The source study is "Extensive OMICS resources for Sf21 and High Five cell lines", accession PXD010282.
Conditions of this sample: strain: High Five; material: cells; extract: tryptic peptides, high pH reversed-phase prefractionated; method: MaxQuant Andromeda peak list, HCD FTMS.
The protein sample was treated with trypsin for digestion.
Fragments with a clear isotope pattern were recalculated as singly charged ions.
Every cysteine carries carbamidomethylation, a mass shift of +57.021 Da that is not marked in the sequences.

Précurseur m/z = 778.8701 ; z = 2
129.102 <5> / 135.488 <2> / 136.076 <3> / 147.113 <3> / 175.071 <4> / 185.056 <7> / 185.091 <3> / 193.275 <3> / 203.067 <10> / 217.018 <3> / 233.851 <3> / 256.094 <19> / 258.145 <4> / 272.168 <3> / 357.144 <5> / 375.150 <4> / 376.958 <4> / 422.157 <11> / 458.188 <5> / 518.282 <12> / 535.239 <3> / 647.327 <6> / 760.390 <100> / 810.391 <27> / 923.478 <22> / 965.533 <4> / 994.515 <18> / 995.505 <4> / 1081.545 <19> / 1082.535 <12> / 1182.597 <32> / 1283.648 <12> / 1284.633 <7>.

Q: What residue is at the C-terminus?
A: K = lysine.

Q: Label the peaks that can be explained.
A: {"147.113": "y1 +K", "518.282": "y4 +ELE", "647.327": "y5 +E", "810.391": "y6 +Y", "923.478": "y7 +L", "994.515": "y8 +A", "1081.545": "y9 +S", "1182.597": "y10 +T", "1283.648": "y11 +T", "203.067": "b2 +DS", "375.150": "b4 +AT", "129.102": "y1-H2O", "258.145": "y2-H2O", "185.056": "b2-H2O", "256.094": "b3-H2O", "357.144": "b4-H2O", "458.188": "b5-H2O", "175.071": "a2", "422.157": "int. YEE", "535.239": "int. LYEE", "136.076": "Y immonium"}

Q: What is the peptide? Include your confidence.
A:
#1 DSATTSALYEELEK, probability 0.99

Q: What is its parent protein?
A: MICOS complex subunit MIC13 (LOC113500763, A0A7E5WB89, Trichoplusia ni), residues 26 to 39.

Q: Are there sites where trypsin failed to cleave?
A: None.